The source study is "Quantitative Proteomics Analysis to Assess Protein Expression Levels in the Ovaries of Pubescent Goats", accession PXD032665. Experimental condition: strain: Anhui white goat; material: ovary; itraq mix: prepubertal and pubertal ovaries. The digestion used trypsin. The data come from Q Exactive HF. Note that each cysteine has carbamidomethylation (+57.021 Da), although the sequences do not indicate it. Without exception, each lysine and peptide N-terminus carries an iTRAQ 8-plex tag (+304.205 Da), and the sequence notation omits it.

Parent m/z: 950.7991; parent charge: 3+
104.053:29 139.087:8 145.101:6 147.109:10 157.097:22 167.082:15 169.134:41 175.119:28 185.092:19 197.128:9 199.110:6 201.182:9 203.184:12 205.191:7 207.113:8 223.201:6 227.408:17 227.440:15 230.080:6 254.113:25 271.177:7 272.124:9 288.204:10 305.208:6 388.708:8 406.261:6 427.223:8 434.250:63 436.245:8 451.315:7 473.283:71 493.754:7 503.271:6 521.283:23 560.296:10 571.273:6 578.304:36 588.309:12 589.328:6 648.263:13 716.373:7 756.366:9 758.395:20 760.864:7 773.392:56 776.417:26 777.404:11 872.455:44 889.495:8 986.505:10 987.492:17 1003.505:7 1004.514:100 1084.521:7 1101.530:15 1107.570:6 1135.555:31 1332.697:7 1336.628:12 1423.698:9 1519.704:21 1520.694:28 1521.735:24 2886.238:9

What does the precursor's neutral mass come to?
With 1.00728 as the proton mass, (m/z − 1.00728) × 3 = 2849.375 Da.

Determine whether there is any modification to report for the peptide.
The answer is no.

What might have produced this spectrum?
ESGPTLDMPVPSSFNDVGQDGQLR
Confidence in the match: 0.99

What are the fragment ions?
ion	m/z
b7	1004.514
y4	473.283
b1	434.250
y7	773.392
y8	872.455
internal-PV-CO	169.134
b3	578.304
b8	1135.555
imm. M	104.053
y14 isotope	1520.694
y1	175.119
b5	776.417
internal-PSS-H2O	254.113
b2	521.283
internal-VG	157.097
y14	1519.704
b5-H2O	758.395
internal-PS	185.092
y9	987.492
y10	1101.530
internal-PS-H2O	167.082
internal-PSSFND	648.263
y5	588.309
y2	288.204
b3-H2O	560.296
b7-H2O	986.505
internal-PV	197.128
internal-PSS	272.124
y7-NH3	756.366
b6	889.495
y10-NH3	1084.521
y2-NH3	271.177
y6	716.373
y5-NH3	571.273
a1	406.261
b2-H2O	503.271
a8	1107.570
internal-PT	199.110
internal-ND	230.080

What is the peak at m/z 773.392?
The ion at m/z 773.392 is y7, corresponding to the last 7 residues (GQDGQLR), charge 1+.